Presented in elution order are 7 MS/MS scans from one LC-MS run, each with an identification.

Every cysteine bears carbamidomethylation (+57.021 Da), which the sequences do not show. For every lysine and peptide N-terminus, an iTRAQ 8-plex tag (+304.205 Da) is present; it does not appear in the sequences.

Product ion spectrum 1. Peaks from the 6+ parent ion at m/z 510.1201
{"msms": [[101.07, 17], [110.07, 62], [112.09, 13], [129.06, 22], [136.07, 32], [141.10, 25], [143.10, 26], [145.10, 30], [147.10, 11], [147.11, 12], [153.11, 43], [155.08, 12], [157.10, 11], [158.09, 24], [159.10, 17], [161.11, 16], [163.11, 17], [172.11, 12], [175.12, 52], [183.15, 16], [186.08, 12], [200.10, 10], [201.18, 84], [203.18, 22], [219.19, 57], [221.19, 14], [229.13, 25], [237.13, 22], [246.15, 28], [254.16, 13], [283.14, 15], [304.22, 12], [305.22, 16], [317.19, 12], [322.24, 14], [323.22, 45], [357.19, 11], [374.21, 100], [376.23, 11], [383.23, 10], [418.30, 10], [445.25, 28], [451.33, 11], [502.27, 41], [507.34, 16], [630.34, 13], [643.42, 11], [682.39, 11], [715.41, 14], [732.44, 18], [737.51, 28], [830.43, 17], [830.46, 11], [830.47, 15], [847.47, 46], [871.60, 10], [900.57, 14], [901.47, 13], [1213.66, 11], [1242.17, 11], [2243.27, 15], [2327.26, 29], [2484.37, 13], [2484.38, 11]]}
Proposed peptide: RRDDAPRPGQPGQAPRPIGVGAGAGAAR
Reliability: 0.90
Mods: only the fixed ones
Error: +5.4 ppm
Matched intensity: 41%
Protein match: 40S ribosomal protein S26 (Ahy_A10g050891, A0A445BAT1)
Location: 104-131
Order not fixed by the main ion series: R1-D3, A5-G19
Peak labels: {"y4+": 374.21, "y1+": 175.12, "b4+": 847.47, "y6+": 502.27, "b19+": 2327.26, "y2+": 246.15, "y5+": 445.25, "y2-NH3+": 229.13, "y1-NH3+": 158.09, "b3+": 732.44, "Q immonium": 101.07, "b4-NH3+": 830.43, "y3++": 159.10, "internal-PGQ": 283.14, "b3-NH3+": 715.41, "b5-NH3+": 901.47, "y8+": 630.34, "R-NH3 immonium": 112.09, "y3+": 317.19, "internal-GAG": 186.08, "b21++": 1242.17, "y4-NH3+": 357.19, "b20++": 1213.66, "internal-AGA": 200.10}

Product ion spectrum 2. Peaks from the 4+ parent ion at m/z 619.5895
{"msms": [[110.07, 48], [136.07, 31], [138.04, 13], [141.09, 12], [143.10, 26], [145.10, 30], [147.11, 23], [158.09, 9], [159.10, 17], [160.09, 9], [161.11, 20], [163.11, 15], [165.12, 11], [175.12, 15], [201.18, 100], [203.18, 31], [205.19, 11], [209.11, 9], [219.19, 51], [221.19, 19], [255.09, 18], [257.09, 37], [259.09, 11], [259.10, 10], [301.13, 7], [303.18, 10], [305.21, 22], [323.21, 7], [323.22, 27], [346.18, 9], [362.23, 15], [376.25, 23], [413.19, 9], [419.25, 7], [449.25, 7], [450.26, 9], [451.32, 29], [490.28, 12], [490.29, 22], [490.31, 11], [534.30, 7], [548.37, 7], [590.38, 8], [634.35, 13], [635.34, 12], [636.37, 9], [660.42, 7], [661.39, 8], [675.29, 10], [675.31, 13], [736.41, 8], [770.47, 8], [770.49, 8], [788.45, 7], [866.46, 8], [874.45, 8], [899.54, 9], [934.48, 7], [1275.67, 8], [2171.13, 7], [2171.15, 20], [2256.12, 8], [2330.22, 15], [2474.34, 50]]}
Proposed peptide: ANFNDKYDEYRK
Reliability: 0.90
Mods: only the fixed ones
Error: -1.3 ppm
Matched intensity: 12%
Order not fixed by the main ion series: F3-D8, Y10-R11
Peak labels: {"Y immonium": 136.07, "y1+": 451.32, "b1+": 376.25, "b2+": 490.29, "y4++": 450.26, "y4+": 899.54, "y3+": 770.49}

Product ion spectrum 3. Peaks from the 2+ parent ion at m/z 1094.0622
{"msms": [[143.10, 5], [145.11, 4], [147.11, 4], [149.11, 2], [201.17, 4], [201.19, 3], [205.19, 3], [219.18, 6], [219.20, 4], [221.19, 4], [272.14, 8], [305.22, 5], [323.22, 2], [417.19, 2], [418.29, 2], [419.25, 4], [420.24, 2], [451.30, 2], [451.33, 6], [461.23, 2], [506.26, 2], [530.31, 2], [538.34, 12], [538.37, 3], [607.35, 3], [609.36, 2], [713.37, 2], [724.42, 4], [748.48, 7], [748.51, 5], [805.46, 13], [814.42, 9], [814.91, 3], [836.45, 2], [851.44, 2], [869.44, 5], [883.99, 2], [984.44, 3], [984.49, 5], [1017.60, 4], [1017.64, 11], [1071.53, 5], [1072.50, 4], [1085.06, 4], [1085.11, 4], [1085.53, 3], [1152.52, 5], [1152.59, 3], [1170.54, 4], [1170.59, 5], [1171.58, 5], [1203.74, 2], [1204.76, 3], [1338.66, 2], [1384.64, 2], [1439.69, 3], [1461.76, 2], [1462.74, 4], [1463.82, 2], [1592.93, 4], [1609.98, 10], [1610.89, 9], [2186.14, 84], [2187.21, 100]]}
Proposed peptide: NSTFDDSVPATPLSK
Reliability: 0.90
Mods: only the fixed ones
Error: -26.6 ppm
Matched intensity: 13%
Order not fixed by the main ion series: S2-D5, S7-V8, P9-A10, P12-L13
Peak labels: {"y2+": 538.34, "y7+": 1017.64, "y4+": 748.48, "y1+": 451.33, "b5+": 869.44, "b1+": 419.25, "b8+": 1170.54, "b6+": 984.44, "b11+": 1439.69, "b10+": 1338.66, "y9+": 1203.74}

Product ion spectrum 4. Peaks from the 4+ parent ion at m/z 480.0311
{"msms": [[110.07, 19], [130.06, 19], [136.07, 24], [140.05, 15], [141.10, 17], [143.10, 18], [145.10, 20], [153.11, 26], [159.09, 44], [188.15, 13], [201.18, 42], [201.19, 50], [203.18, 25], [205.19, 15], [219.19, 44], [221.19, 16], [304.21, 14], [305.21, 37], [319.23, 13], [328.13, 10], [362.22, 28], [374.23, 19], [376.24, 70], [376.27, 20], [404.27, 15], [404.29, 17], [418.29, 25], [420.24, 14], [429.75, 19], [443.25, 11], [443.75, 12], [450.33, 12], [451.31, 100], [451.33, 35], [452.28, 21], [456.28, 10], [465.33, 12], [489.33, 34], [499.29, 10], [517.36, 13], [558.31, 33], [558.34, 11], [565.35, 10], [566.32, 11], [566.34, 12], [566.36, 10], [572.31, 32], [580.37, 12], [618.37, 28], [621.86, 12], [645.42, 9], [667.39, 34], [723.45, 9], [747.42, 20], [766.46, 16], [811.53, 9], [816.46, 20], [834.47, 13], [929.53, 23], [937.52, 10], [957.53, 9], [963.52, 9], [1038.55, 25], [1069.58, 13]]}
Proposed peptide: ALEESFGIVSEK
Reliability: 0.99
Mods: only the fixed ones
Error: +12.3 ppm
Matched intensity: 28%
Order not fixed by the main ion series: S5-G7
Peak labels: {"y1+": 451.31, "b1+": 376.24, "intact tag": 305.21, "y3+": 667.39, "b2+": 489.33, "b3+": 618.37, "b7+": 1038.55, "b4+": 747.42, "y4+": 766.46, "y2+": 580.37, "b6-H2O+": 963.52}

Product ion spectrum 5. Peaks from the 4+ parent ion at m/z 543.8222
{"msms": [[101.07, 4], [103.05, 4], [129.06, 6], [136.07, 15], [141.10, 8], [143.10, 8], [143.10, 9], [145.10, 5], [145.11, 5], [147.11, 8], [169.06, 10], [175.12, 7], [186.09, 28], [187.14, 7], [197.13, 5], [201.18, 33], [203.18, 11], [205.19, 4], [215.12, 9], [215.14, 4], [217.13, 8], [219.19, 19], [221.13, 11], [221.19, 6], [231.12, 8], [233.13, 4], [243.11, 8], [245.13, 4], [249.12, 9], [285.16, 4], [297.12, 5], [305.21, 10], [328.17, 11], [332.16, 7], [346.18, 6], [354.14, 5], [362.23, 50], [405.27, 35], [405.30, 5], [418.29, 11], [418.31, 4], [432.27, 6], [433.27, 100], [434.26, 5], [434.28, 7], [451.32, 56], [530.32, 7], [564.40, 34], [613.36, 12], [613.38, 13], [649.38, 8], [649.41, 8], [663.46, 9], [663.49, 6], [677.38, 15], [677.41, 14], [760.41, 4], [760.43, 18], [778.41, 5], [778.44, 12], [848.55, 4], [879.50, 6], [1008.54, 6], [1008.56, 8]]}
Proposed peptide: GAPFTFTLGQGQVIK
Reliability: 0.99
Mods: only the fixed ones
Error: +1.5 ppm
Matched intensity: 58%
Order not fixed by the main ion series: F6-Q10, G11-V13
Peak labels: {"b2+": 433.27, "y1+": 451.32, "b1+": 362.23, "a2+": 405.27, "y2+": 564.40, "internal-GQ": 186.09, "b5-H2O+": 760.43, "b4+": 677.38, "b5+": 778.44, "internal-FT-CO": 221.13, "internal-PFT-H2O": 328.17, "intact tag": 305.21, "internal-FT": 249.12, "internal-PF-CO": 217.13, "internal-GQG": 243.11, "internal-FT-H2O": 231.12, "internal-TL-CO": 187.14, "b3+": 530.32, "b7-H2O+": 1008.54, "internal-PFT": 346.18, "internal-TL": 215.14, "Q immonium": 101.07, "internal-PF": 245.13, "internal-GQV": 285.16, "y5+": 848.55}

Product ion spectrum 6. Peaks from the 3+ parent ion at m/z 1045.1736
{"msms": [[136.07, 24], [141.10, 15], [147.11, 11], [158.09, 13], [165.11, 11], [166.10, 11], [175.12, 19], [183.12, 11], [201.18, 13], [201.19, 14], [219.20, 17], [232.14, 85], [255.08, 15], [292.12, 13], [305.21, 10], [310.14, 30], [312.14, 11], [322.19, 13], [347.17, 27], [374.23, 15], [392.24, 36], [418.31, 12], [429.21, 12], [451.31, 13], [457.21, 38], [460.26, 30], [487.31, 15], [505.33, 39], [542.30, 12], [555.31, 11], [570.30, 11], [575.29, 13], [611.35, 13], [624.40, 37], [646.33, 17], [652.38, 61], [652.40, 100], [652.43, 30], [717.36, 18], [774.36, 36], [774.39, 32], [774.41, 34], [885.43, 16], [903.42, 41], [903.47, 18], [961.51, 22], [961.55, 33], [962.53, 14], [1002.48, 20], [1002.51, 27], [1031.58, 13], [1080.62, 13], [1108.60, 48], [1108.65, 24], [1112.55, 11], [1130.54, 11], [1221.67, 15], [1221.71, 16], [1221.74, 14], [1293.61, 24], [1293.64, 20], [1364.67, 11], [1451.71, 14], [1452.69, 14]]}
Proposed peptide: SLFPPDFLFGVGTSAYQVEGAADIDGR
Reliability: 0.99
Mods: only the fixed ones
Error: -23.0 ppm
Matched intensity: 52%
Order not fixed by the main ion series: P4-D6, F9-S14, A21-D23, G26-R27
Peak labels: {"b3+": 652.40, "y2+": 232.14, "b7+": 1108.60, "y9+": 903.42, "b2+": 505.33, "internal-FPPD": 457.21, "a3+": 624.40, "b1+": 392.24, "y8+": 774.36, "b6+": 961.55, "internal-PPD": 310.14, "y4+": 460.26, "y3+": 347.17, "Y immonium": 136.07, "y12+": 1293.61, "y10+": 1002.48, "y7+": 717.36, "b2-H2O+": 487.31, "b8+": 1221.67, "y1-NH3+": 158.09, "y11+": 1130.54, "y13+": 1364.67, "y11-H2O+": 1112.55}

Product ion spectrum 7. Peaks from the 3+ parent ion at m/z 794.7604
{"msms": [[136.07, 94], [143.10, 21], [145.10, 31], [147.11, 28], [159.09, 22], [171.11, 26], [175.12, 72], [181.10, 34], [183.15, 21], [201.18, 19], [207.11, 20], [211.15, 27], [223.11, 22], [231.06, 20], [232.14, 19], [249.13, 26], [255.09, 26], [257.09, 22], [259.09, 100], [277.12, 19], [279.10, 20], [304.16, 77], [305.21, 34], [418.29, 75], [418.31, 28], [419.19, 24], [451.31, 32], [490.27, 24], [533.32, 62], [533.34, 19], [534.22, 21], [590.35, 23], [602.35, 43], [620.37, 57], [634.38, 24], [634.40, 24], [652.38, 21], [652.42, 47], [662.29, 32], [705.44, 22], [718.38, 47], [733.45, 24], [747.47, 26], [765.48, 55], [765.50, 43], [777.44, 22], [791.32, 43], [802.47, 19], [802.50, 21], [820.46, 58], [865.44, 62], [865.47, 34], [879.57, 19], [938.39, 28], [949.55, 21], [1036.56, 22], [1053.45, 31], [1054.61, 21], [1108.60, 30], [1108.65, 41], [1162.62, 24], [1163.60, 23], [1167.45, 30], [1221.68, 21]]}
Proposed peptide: LFSLINDLPTVFEVVTDR
Reliability: 0.90
Mods: only the fixed ones
Error: -23.3 ppm
Matched intensity: 19%
Protein match: PHD finger protein ALFIN-LIKE (Ahy_A04g019206, A0A445DFH3)
Location: 135-152
Order not fixed by the main ion series: F2-L4, I5-L8, P9-V11, E13-V14, V15-D17
Peak labels: {"b1+": 418.29, "y1+": 175.12, "y7+": 865.44, "b4+": 765.48, "y6+": 718.38, "b4-H2O+": 747.47, "y10+": 1162.62, "y4+": 490.27, "b3-H2O+": 634.38}

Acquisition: Sample organism: Arachis hypogaea. Sample conditions: run type: fraction series; material: shell; extract: high-pH reversed-phase peptide fraction; itraq channels: mixed treatment conditions. Digest: trypsin. Tandem mass spectra were obtained on TripleTOF 5600.